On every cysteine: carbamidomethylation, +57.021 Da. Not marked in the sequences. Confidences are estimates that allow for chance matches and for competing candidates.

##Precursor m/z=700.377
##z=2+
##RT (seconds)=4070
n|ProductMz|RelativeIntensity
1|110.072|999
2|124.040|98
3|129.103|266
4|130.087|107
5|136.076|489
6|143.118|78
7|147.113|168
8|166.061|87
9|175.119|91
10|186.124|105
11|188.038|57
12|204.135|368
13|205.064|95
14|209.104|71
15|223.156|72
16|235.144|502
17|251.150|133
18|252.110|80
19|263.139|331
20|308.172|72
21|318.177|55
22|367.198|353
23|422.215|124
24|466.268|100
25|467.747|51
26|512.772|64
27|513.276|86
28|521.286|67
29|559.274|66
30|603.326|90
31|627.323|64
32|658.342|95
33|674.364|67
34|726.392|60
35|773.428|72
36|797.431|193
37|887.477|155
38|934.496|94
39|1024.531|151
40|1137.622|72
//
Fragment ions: 147.113 = y1 | 204.135 = y2 | 367.198 = y3 | 466.268 = y4 | 603.326 = y5 | 674.364 = y6 | 773.428 = y7 | 887.477 = y8 | 1024.531 = y9 | 512.772 = y9^2+ | 1137.622 = y10 | 263.139 = b2 | 513.276 = b4 | 627.323 = b5 | 726.392 = b6 | 797.431 = b7 | 934.496 = b8 | 467.747 = b8^2+ | 129.103 = y1-18 | 130.087 = y1-17 | 186.124 = y2-18 | 235.144 = a2 | 209.104 = internal AH | 223.156 = internal IH-28 | 251.150 = internal IH | 252.110 = internal HN | 308.172 = internal VAH | 422.215 = internal HNVA | 110.072 = imm(H) | 136.076 = imm(Y)
Proposed peptides:
  YVIHNVAHVYGK (confidence 99%)
Molecular formula: C66H98N18O16
Matched intensity: 88%
Cleavages seen: 10 of 11
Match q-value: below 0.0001
Source protein: Glutamine synthetase (glnA, A0ABR4RK06)
Location: 242-253
Organism: Bordetella bronchiseptica
Residues the ladder does not order: Y1-V2

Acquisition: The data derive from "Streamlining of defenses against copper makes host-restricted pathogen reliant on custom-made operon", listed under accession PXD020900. Material from Bordetella bronchiseptica was analysed. The sample: material: cells; medium: Stainer-Scholte medium. Enzyme: trypsin. Which instrument? Q Exactive.